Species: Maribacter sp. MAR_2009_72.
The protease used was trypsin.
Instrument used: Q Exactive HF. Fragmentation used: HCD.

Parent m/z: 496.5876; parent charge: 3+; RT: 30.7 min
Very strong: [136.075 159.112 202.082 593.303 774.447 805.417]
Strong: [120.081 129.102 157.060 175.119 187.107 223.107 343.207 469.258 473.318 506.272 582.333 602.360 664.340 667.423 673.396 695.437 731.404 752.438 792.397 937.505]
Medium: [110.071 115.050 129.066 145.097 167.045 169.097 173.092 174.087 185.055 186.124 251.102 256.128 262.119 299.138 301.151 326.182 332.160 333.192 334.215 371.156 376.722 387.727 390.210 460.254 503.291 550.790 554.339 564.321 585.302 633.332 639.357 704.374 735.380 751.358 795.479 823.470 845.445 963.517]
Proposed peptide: SNVSYYTAEGLKR 0.99
Mods: none; Formula: C65H102N18O22; Calculated mass: 1486.7416 Da; Mass error: -0.4 ppm; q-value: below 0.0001
Ions assigned:
202.082 b(2)
136.075 imm(Y)
774.447 y(7)
673.396 y(6)
175.119 y(1)
937.505 y(8)
602.360 y(5)
469.258 y(8)^2
473.318 y(4)
387.727 y(7)^2
185.055 b(2)-NH3
550.790 y(9)^2
174.087 a(2)
371.156 b(4)-NH3
585.302 y(10)-H2O^2
301.151 b(3)
460.254 y(8)-H2O^2
Likely also present: LRAPGSIGAASYPAR (3+, m/z 496.28): y(3) 343.207, y(4) 506.272, b(6) 582.333, y(5) 593.303, y(6) 664.340, y(7) 735.380, b(8) 752.438, y(8) 792.397